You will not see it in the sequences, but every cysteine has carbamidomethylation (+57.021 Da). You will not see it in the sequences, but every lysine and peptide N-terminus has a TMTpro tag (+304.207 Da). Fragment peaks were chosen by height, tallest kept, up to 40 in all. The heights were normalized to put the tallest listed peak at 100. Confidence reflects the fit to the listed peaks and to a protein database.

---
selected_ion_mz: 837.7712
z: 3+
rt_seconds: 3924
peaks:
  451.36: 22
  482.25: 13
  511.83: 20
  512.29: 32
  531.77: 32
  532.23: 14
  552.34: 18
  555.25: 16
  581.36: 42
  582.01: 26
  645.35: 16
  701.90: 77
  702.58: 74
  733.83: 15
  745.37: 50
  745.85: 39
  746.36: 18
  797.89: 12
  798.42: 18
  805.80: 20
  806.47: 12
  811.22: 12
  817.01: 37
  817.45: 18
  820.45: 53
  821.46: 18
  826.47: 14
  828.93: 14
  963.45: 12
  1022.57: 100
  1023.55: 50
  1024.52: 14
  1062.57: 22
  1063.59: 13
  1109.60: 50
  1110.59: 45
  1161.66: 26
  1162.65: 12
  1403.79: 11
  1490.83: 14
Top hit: AQSNEEVVQLSPDEETK
Estimated confidence: 0.90
Elemental formula: C94[13C]14H177N23[15N]4O40
Monoisotopic mass: 2510.2997 Da
Mass error: -3.2 ppm
Share of listed intensity explained: 59%
Backbone bonds with an ion: 8 of 16
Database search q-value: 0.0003
Source protein: 2-5A-dependent ribonuclease (RNASEL, Q05823)
Residues: 544-560
Organism: Homo sapiens
Observed mass: 2510.292 Da
Assignments: y1 (451.36); b6^2 (482.25); y6^2 (511.83); b7^2 (531.77); y2 (552.34); y7^2 (555.25); b8^2 (581.36); b9^2 (645.35); b10^2 (701.90); b11^2 (745.37); a5 (806.47); b5-NH3 (817.45); b6 (963.45); y6 (1022.57); y6 M+1 (1023.55); b7 (1062.57); b7 M+1 (1063.59); y7 (1109.60); y7 M+1 (1110.59); b8 (1161.66); b8 M+1 (1162.65)

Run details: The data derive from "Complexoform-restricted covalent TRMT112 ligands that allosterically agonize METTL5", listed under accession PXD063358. In terms of species, the sample is from Homo sapiens. The sample: strain: Ramos; material: cells; extract: streptavidin enrichment of probe-labelled proteins (protein-directed ABPP); method: TMT multiplex, MS3, Orbitrap; multiplexed conditions: DMSO or competitors FWG-1A, FWG-1B, FWG-2A, FWG-2B (50 µM, 3 h) followed by alkyne probes FWG-3A, FWG-3B, FWG-4A, FWG-4B (10 µM, 1 h); fraction: 03. The protein sample was treated with trypsin for digestion. Note that fragmentation was by CID. MS2 resolution: low (0.5 m/z tolerance).